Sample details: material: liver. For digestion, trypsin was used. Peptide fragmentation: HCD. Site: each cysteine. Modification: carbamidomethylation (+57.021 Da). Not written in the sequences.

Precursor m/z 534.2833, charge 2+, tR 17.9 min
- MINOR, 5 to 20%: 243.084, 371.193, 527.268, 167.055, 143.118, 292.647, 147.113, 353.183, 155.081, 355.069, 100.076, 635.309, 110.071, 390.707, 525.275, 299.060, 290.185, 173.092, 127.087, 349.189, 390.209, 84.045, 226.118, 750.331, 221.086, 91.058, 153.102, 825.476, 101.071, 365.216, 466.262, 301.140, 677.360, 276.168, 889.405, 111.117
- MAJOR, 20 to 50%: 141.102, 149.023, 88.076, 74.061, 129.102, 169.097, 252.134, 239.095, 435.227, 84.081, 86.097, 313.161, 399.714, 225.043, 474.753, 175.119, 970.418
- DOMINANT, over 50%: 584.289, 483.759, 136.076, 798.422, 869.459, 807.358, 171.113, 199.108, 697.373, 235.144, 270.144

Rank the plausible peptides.
TPATLGHNTR
Chance of being right: 0.99

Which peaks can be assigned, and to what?
175.12 is y1 +R, 276.17 is y2 +T, 390.21 is y3 +N, 527.27 is y4 +H, 584.29 is y5 +G, 292.65 is y5++, 697.37 is y6 +L, 349.19 is y6++, 798.42 is y7 +T, 399.71 is y7++, 869.46 is y8 +A, 483.76 is y9++ +P, 199.11 is b2 +TP, 270.14 is b3 +A, 371.19 is b4 +T, 390.71 is y7-H2O++, 474.75 is y9-H2O++, 252.13 is b3-H2O, 353.18 is b4-H2O, 466.26 is b5-H2O, 74.06 is a1, 171.11 is a2, 525.28 is p-H2O++, 141.10 is internal-PA-CO, 155.08 is internal-AT-H2O, 169.10 is internal-PA, 173.09 is internal-AT, 86.10 is imm. L/I, 110.07 is imm. H

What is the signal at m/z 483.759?
m/z 483.759 is assigned as y9++, that is, the last 9 residues (PATLGHNTR), charge 2+.

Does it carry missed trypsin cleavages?
None present.